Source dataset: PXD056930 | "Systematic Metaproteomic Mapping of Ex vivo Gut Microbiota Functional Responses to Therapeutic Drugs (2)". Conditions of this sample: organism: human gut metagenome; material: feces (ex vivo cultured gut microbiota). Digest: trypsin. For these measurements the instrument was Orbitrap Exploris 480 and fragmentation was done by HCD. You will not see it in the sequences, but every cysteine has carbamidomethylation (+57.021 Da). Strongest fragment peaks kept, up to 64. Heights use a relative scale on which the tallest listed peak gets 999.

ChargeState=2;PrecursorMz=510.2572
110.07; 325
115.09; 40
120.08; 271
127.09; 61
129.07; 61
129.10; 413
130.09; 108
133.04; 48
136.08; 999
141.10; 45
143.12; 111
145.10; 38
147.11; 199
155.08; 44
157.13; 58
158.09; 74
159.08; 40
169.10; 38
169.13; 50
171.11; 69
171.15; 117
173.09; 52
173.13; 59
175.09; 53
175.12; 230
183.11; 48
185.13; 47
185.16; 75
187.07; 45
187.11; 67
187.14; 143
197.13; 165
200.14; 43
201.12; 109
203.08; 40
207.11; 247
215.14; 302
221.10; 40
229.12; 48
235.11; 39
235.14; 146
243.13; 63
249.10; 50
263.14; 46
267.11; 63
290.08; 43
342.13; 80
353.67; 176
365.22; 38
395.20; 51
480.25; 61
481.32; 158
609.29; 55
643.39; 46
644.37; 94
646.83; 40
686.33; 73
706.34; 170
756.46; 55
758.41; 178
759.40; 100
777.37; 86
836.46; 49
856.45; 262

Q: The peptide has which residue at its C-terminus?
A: It is lysine (K).

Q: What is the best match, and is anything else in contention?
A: EIAPEDFAK
Probability: 99%

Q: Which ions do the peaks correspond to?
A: imm F (120.08) | y_1-H2O (129.10) | y_1-NH3 (130.09) | y_1 (147.11) | y_2-H2O (200.14) | y_2-NH3 (201.12) | a_2 (215.14) | b_2 (243.13) | PED internal (342.13) | y_6++ (353.67) | y_3 (365.22) | y_4 (480.25) | y_5 (609.29) | y_6 (706.34) | y_7 (777.37)

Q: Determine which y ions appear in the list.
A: y1, y3, y4, y5, y6 and y7.

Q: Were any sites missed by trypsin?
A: No site was missed.

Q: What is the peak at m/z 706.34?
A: Peak m/z 706.34 -> y_6: the last 6 residues (PEDFAK), charge 1+.

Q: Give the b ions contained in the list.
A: b2.